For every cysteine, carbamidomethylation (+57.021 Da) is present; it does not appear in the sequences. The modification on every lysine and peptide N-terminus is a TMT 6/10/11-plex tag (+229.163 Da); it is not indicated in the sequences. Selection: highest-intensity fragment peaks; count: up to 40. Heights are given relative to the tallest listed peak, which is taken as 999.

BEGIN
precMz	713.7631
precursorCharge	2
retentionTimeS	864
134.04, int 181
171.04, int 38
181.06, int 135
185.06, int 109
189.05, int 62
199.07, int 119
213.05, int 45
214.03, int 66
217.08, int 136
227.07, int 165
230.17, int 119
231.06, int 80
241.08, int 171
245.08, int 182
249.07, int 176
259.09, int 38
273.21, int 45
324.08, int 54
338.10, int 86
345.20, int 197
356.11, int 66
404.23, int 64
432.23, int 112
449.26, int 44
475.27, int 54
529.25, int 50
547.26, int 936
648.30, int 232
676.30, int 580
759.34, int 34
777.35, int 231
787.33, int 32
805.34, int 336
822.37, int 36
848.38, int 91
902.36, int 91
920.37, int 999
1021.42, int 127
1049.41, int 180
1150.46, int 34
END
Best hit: DSDEEDEEDD
Estimated confidence: secure
PTMs: only the fixed ones; Calculated mass: 1425.5106 Da; Matched intensity: 83%; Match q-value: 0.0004; From protein: Calcium-dependent secretion activator 1 (Cadps, Q62717); Residues: 1280-1289; Taxon: Rattus norvegicus; Order taken from the database: none
Peak annotations:
b6: 920.37
b3: 547.26
b4: 676.30
b5: 805.34
a4: 648.30
a5: 777.35
b1: 345.20
int DE: 245.08
y1: 134.04
b7: 1049.41
y2: 249.07
int EE-H2O: 241.08
int DE-H2O: 227.07
int DE-CO: 217.08
a7: 1021.42
tag ion: 230.17
b2: 432.23
b6-H2O: 902.36
y2-H2O: 231.06
a2: 404.23
b3-H2O: 529.25
int EE: 259.09
b5-H2O: 787.33

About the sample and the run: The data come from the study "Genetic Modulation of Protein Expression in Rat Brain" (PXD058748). Organism of origin: Rattus norvegicus. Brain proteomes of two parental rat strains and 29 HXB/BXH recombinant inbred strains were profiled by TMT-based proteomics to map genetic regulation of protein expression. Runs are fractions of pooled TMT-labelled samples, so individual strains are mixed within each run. The sample: material: whole brain. The proteins were cleaved with trypsin. Instrument and fragmentation method: Orbitrap Fusion, HCD.